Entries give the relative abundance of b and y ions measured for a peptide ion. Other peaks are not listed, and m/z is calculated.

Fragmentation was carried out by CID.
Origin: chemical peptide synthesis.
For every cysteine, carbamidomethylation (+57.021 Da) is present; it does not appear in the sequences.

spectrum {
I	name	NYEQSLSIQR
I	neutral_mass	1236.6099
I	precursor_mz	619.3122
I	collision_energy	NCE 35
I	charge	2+
peak_mz;Int.;annotation
503.294;100;y4
960.511;67;y8
703.410;51;y6
831.468;51;y7
735.331;32;b6
278.114;30;b2
407.156;27;b3
416.238;22;y7 2+
416.262;22;y3
303.178;19;y2
562.291;15;y9 2+
535.215;13;b4
822.363;8;b7
1063.505;7;b9
480.759;6;y8 2+
935.447;5;b8
175.119;1;y1
616.378;1;y5
622.247;1;b5
1123.574;1;y9
352.208;1;y6 2+
}

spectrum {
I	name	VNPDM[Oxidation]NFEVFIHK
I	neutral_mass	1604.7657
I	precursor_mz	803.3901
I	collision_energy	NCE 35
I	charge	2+
peak_mz;Int.;annotation
696.834;100;y11 2+
772.435;6;y6
544.324;5;y4
753.856;5;y12 2+
1392.662;3;y11
1180.582;2;y9
730.337;2;b12 2+
1062.456;2;b9
1033.547;2;y8
643.393;2;y5
648.308;1;y10 2+
590.795;1;y9 2+
397.256;1;y3
919.504;1;y7
284.172;1;y2
1322.609;1;b11
963.388;1;b8
834.345;1;b7
1209.525;1;b10
573.234;1;b5
1295.609;1;y10
1459.667;1;b12
426.198;1;b4
460.255;1;y7 2+
311.171;1;b3
517.277;1;y8 2+
}

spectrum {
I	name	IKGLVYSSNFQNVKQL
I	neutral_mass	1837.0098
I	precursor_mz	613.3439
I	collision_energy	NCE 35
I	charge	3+
peak_mz;Int.;annotation
853.965;100;b15 2+
789.936;70;b14 2+
725.888;29;b13 2+
601.367;28;y5
388.255;24;y3
555.303;19;b10 2+
511.360;11;b5
664.336;11;y11 2+
729.425;11;y6
676.354;10;b12 2+
487.324;8;y4
242.186;8;b2
582.804;7;y10 2+
674.424;7;b6
260.160;6;y2
713.870;5;y12 2+
438.751;5;y7 2+
862.970;5;y15 2+
962.531;5;b9
539.288;4;y9 2+
761.456;4;b7
848.488;4;b8
876.494;4;y7
798.923;4;y14 2+
1109.599;3;b10
481.769;3;b9 2+
495.772;2;y8 2+
365.216;2;y6 2+
770.412;2;y13 2+
412.292;2;b4
619.332;1;b11 2+
424.747;1;b8 2+
990.537;1;y8
1450.769;1;b13
381.231;1;b7 2+
1237.658;1;b11
1077.569;1;y9
244.166;1;y4 2+
299.208;1;b3
301.187;1;y5 2+
337.715;1;b6 2+
1351.700;1;b12
1164.601;1;y10
256.184;1;b5 2+
1327.664;1;y11
1578.864;1;b14
206.650;1;b4 2+
}

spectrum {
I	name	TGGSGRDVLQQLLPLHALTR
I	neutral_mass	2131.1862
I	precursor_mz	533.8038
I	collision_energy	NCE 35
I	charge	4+
peak_mz;Int.;annotation
658.713;100;y18 3+
581.359;66;y10 2+
517.329;61;y9 2+
404.245;52;y7 2+
460.787;47;y8 2+
486.249;37;b10 2+
645.388;36;y11 2+
516.253;27;b6
677.720;26;y19 3+
606.820;25;b12 2+
430.594;23;y11 3+
550.278;21;b11 2+
422.220;18;b9 2+
653.365;17;b19 3+
843.432;16;b9
468.289;12;y12 3+
730.348;12;b8
807.484;11;y7
663.362;10;b13 2+
597.347;8;y5
701.930;6;y12 2+
387.908;6;y10 3+
299.177;5;y5 2+
365.678;5;b8 2+
971.490;4;b10
389.251;4;y3
631.279;3;b7
710.431;3;y6
591.688;3;y15 3+
558.309;3;b16 3+
276.167;3;y2
159.076;3;b2
751.464;2;y13 2+
216.098;2;b3
360.151;2;b5
920.568;2;y8
303.130;2;b4
316.143;2;b7 2+
619.683;2;b18 3+
539.654;1;y14 3+
175.119;1;y1
345.222;1;y9 3+
711.889;1;b14 2+
872.479;1;b17 2+
1099.549;1;b11
1033.652;1;y9
768.431;1;b15 2+
1212.633;1;b12
195.129;1;y3 2+
915.539;1;y16 2+
}

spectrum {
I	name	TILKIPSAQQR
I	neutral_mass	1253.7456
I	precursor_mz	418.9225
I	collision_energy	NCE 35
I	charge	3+
peak_mz;Int.;annotation
520.814;100;y9 2+
215.139;12;b2
464.272;3;y8 2+
686.358;2;y6
412.766;2;b8 2+
216.122;1;y3 2+
343.683;1;y6 2+
577.356;1;y10 2+
431.236;1;y3
400.225;1;y7 2+
799.442;1;y7
502.273;1;y4
303.178;1;y2
569.402;1;b5
328.223;1;b3
251.640;1;y4 2+
175.119;1;y1
476.795;1;b9 2+
589.305;1;y5
377.247;1;b7 2+
753.487;1;b7
540.824;1;b10 2+
456.318;1;b4
824.524;1;b8
152.092;1;y2 2+
333.731;1;b6 2+
228.663;1;b4 2+
285.205;1;b5 2+
666.455;1;b6
}

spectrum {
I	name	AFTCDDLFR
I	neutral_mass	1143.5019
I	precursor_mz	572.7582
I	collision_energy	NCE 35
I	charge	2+
peak_mz;Int.;annotation
463.705;100;y7 2+
926.404;63;y7
825.356;27;y6
665.325;18;y5
219.113;12;b2
537.240;11;y8 2+
322.187;10;y2
320.160;9;b3
550.298;7;y4
435.271;5;y3
823.329;4;b7
970.398;4;b8
595.218;3;b5
710.245;3;b6
175.119;3;y1
480.191;2;b4
413.182;1;y6 2+
275.653;1;y4 2+
1073.472;1;y8
333.166;1;y5 2+
}

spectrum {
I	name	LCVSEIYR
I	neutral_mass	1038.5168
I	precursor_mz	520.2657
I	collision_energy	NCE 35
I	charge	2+
peak_mz;Int.;annotation
766.409;100;y6
667.341;60;y5
274.122;36;b2
463.724;16;y7 2+
373.190;14;b3
580.309;8;y4
338.182;7;y2
451.266;7;y3
926.440;5;y7
702.349;2;b6
460.222;2;b4
589.265;2;b5
865.412;1;b7
175.119;1;y1
383.708;1;y6 2+
334.174;1;y5 2+
}

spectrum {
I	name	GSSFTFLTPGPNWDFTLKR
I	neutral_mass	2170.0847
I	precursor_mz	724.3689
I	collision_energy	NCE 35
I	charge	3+
peak_mz;Int.;annotation
665.849;100;y11 2+
772.915;60;y13 2+
846.449;54;y14 2+
716.373;52;y12 2+
896.973;43;y15 2+
841.409;13;b8
664.414;8;y5
627.277;7;b6
617.322;6;y10 2+
740.361;5;b7
480.209;5;b5
379.161;2;b4
588.812;1;y9 2+
1206.579;1;b12
483.264;1;y7 2+
390.224;1;y6 2+
416.298;1;y3
779.441;1;y6
995.483;1;b10
965.520;1;y7
938.462;1;b9
517.346;1;y4
998.994;1;b18 2+
259.176;1;y4 2+
1092.536;1;b11
1176.616;1;y9
303.214;1;y2
332.711;1;y5 2+
1079.563;1;y8
1057.539;1;y18 2+
1330.690;1;y11
232.093;1;b3
}